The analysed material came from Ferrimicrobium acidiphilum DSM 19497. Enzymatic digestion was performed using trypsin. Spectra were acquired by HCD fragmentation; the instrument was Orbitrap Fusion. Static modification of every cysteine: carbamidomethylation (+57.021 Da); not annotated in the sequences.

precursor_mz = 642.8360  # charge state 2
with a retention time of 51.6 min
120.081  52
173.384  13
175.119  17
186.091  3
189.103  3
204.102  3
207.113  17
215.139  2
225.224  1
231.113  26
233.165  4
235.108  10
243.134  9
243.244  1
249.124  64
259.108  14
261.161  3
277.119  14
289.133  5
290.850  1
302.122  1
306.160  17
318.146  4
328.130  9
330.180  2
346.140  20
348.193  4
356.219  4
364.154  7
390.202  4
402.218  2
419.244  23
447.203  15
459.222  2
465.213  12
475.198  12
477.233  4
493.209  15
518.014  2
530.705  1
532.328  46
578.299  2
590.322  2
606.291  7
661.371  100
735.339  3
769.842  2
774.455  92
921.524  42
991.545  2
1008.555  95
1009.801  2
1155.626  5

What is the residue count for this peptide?
10 residues long.

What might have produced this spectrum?
EFSFLELLMR (99%)

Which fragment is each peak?
y5 (661.371), y8 (1008.555), y6 (774.455), a2 (249.124), F immonium (120.081), y4 (532.328), y7 (921.524), y3 (419.244), b3-18 (346.140), y1 (175.119), internal FS-28 (207.113), y2 (306.160), b4-18 (493.209), b2 (277.119), b2-18 (259.108), internal FS (235.108), internal LE (243.134), b3 (364.154), b5-18 (606.291), y2-17 (289.133), y9 (1155.626), internal FL-28 (233.165), internal SFLE (477.233), internal LEL (356.219), internal FLE (390.202), internal SFL (348.193), b6-18 (735.339), internal FL (261.161), internal SFL-18 (330.180), y3-17 (402.218), internal LE-28 (215.139)

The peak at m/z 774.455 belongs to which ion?
m/z 774.455 is y6: the last 6 residues (LELLMR), charge 1+.